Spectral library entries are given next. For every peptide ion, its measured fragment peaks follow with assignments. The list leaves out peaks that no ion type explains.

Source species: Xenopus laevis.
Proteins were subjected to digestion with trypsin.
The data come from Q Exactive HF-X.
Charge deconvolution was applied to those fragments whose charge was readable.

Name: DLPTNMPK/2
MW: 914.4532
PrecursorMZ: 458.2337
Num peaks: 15
129.102 163 y1-H2O
130.086 78 y1-NH3
147.113 158 y1
201.123 939 a2
226.154 33 y2-H2O
229.118 74 b2
244.165 213 y2
295.140 57 internal PTN-H2O
313.150 217 internal PTN
375.204 49 y3
444.190 96 internal PTNM
489.248 86 y4
590.296 249 y5
669.335 41 y6-H2O
687.348 999 y6
Probability correct: 99%

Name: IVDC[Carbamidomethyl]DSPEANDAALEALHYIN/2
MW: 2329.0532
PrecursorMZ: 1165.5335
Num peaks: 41
110.072 149 imm(H)
133.061 157 y1
185.166 445 a2
213.161 357 b2
227.104 111 internal PE
276.066 450 internal DC[Carbamidomethyl]
277.155 85 internal YI
298.140 166 internal PEA
301.131 175 internal HY
328.188 302 b3
363.098 208 internal C[Carbamidomethyl]DS
391.093 470 internal DC[Carbamidomethyl]D
412.183 119 internal PEAN
414.216 182 internal LHY
478.125 415 internal DC[Carbamidomethyl]DS
485.253 123 internal ALHY
488.218 85 b4
490.162 140 internal VDC[Carbamidomethyl]D
527.212 191 internal PEAND
546.269 514 y4
603.246 228 b5
659.353 133 y5
672.266 144 b6-H2O
690.278 236 b6
730.390 295 y6
820.904 181 y15^2
859.433 293 y7
972.517 228 y8
1043.557 260 y9
1097.566 113 y10-NH3
1114.596 273 y10
1229.617 199 y11
1343.666 369 y12
1414.702 268 y13
1543.749 97 y14
1623.771 226 y15-NH3
1640.796 999 y15
1710.802 134 y16-NH3
1727.832 283 y16
1842.860 94 y17
2117.919 95 y19
Probability correct: 99%